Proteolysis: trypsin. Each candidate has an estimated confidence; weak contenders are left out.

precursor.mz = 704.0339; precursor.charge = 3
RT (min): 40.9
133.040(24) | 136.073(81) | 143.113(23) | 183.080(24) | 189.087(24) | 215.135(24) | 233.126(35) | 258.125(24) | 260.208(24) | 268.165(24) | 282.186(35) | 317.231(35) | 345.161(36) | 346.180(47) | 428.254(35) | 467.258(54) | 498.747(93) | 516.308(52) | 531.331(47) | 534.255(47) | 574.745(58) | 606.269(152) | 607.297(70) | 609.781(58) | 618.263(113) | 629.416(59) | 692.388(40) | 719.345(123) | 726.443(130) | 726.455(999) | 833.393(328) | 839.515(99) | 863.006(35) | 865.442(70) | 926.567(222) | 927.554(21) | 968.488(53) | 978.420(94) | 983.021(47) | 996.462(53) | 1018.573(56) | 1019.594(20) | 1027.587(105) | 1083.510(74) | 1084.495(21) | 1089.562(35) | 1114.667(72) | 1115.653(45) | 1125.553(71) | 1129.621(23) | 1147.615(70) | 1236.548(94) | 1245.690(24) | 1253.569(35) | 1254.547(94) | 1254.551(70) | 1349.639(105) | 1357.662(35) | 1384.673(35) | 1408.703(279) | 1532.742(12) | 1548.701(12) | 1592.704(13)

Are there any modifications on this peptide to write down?
Yes. Modification(s): carbamidomethylation on C4.

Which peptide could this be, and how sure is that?
1. RSTC[Carbamidomethyl]TINYSTSLPLAQGIK (prob. 99%)

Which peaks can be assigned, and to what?
y7 at 726.455 | b7 at 833.393 | y9 at 926.567 | b5 at 606.269 | b6 at 719.345 | y10 at 1027.587 | y8 at 839.515 | b11-NH3 at 1254.547 | b8-H2O at 978.420 | b8++ at 498.747 | immonium Y at 136.073 | b9 at 1083.510 | y11 at 1114.667 | y6 at 629.416 | internal PLAQG at 467.258 | y18-H2O++ at 968.488 | b8 at 996.462 | y5 at 516.308 | y11 iso1 at 1115.653 | internal PLA at 282.186 | y3 at 317.231 | y4-NH3 at 428.254 | b11-H2O at 1253.569 | b12 at 1384.673 | internal ST at 189.087 | y2 at 260.208

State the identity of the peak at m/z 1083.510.
mz=1083.510; ion=b9; description=the first 9 residues (RSTCTINYS), charge 1+